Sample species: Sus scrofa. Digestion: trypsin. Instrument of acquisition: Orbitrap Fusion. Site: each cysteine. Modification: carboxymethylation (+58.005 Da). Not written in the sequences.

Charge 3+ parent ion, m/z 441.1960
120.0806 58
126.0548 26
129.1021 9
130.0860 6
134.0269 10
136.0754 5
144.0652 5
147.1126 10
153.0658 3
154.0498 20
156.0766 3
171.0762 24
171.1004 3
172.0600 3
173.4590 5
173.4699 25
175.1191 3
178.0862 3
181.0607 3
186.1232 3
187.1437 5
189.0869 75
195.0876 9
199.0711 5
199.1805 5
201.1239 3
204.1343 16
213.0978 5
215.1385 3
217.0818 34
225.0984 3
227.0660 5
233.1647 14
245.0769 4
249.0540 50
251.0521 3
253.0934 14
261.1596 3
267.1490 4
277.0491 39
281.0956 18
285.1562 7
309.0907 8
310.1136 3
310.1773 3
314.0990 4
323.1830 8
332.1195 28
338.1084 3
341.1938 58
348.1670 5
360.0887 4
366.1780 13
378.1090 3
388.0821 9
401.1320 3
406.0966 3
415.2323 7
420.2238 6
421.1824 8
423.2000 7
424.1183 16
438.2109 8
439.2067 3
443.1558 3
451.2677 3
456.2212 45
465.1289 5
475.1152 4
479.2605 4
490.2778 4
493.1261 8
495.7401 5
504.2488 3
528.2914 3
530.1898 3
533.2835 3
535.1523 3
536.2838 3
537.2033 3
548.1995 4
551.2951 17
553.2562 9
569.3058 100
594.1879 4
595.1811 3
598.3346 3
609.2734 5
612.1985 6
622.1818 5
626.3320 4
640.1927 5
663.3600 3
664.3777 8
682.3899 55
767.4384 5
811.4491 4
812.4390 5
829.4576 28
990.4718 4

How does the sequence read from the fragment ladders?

The precursor sits at m/z 441.1960 with charge 3+, so the neutral mass is 1320.566 Da.

Reading from the C-terminal end, the y series starts at water plus a proton (19.018):
y1 147.1126: +128.0948 = K
y2 204.1343: +57.0217 = G
y3 341.1938: +137.0595 = H
y4 456.2212: +115.0274 = D
y5 569.3058: +113.0846 = L/I
y6 682.3899: +113.0841 = L/I
y7 829.4576: +147.0677 = F
y8 990.4718: +161.0142 = C(+58.01)
Mass difference, last y ion to MH+: 331.10 = an unresolved gap

The b ions, taken from the N-terminus, build up from a proton (1.007):
b2 217.0818: +216.0745 = possibly D + T, or E + S (order not shown)
b4 493.1261: +276.0443 = possibly C(+58.01) + D (order not shown)
b5 640.1927: +147.0666 = F

Between the cleavages of b 217.0818 and y 990.4718, by the precursor mass: 115.03 = D

These singly charged ions give only part of the sequence: [216.0745]DCFLLDHGK. L stands for leucine or isoleucine, which have the same mass.

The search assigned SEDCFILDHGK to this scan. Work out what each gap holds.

- SE: calculated 216.075, observed 216.0745
Calculated mass 1320.566 Da; observed 1320.566 Da.

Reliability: confident, 99%
Fragment ions: y(5) = 569.31 | a(2) = 189.09 | immonium F = 120.08 | y(3) = 341.19 | y(6) = 682.39 | internal-DC-28 = 249.05 | y(4) = 456.22 | internal-DC = 277.05 | b(2) = 217.08 | y(7) = 829.46 | internal-CF-28 = 281.10 | y(5)-18 = 551.30 | y(2) = 204.13 | internal-DCF = 424.12 | internal-DH = 253.09 | internal-FI-28 = 233.16 | internal-LDH = 366.18 | y(1) = 147.11 | y(1)-18 = 129.10 | y(9)^2+ = 553.26 | internal-HG = 195.09 | y(6)-18 = 664.38 | internal-CF = 309.09 | y(4)-18 = 438.21 | y(3)-18 = 323.18 | b(4) = 493.13 | y(5)^2+ = 285.16 | internal-LDHG = 423.20 | y(7)^2+ = 415.23 | y(1)-17 = 130.09 | a(5) = 612.20 | b(2)-18 = 199.07 | internal-ED-18 = 227.07 | a(4) = 465.13 | y(8)^2+ = 495.74 | y(7)-17 = 812.44 | b(5)-18 = 622.18 | b(5) = 640.19 | y(7)-18 = 811.45 | internal-ED = 245.08 | internal-ILDH = 479.26 | b(3)-18 = 314.10 | y(8) = 990.47 | b(4)-18 = 475.12 | y(2)-18 = 186.12 | internal-FI = 261.16 | internal-DH-28 = 225.10 | internal-DHG = 310.11 | internal-DCFI = 537.20 | y(3)^2+ = 171.10